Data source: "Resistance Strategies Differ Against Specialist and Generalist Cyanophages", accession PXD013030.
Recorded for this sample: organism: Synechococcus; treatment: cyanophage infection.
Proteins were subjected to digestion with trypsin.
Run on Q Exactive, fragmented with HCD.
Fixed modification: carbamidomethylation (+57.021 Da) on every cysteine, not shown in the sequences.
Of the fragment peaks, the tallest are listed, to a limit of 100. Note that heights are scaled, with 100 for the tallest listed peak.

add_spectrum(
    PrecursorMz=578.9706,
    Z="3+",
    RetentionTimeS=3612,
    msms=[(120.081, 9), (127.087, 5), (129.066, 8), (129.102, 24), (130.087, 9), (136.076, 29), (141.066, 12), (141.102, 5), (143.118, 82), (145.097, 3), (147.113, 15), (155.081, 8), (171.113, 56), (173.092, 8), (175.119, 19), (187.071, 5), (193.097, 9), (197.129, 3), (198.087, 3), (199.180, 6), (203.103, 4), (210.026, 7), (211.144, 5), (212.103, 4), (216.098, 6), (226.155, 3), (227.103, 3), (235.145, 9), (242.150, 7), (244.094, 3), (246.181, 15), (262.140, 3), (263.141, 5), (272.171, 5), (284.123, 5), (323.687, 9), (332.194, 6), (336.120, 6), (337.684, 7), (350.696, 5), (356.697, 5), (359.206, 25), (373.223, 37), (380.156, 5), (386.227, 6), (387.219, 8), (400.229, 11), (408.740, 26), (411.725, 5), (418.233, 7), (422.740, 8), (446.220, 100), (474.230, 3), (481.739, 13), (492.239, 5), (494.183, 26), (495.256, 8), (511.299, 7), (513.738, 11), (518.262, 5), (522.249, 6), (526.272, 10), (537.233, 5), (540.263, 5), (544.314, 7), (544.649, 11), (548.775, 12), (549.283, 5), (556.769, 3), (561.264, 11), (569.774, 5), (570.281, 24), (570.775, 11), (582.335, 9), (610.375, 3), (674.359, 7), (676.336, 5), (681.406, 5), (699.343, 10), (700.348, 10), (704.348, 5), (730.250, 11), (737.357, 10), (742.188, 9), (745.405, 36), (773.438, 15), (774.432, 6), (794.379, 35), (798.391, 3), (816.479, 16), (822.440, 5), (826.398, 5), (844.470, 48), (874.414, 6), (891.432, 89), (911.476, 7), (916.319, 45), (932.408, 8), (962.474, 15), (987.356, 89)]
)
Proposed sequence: RKPEYVAPGGNAYGQK
Probability correct: 99%
Chemical formula: C77H119N23O23 | Matched intensity: 35% | Bond coverage: 9 of 15 | Order taken from the database: R1-E4, G10-A12, G14-Q15
Peak assignments: 129.102: y1-H2O, 130.087: y1-NH3, 136.076: imm. Y, 147.113: y1, 212.103: internal-PGG, 332.194: y3, 337.684: b5^2+, 387.219: b6^2+, 422.740: b7^2+, 446.220: y9^2+, 481.739: y10^2+, 495.256: y4, 511.299: b4, 518.262: internal-KPEY, 674.359: b5, 737.357: y7, 773.438: b6, 794.379: y8, 816.479: a7, 844.470: b7, 874.414: y9-NH3, 891.432: y9, 962.474: y10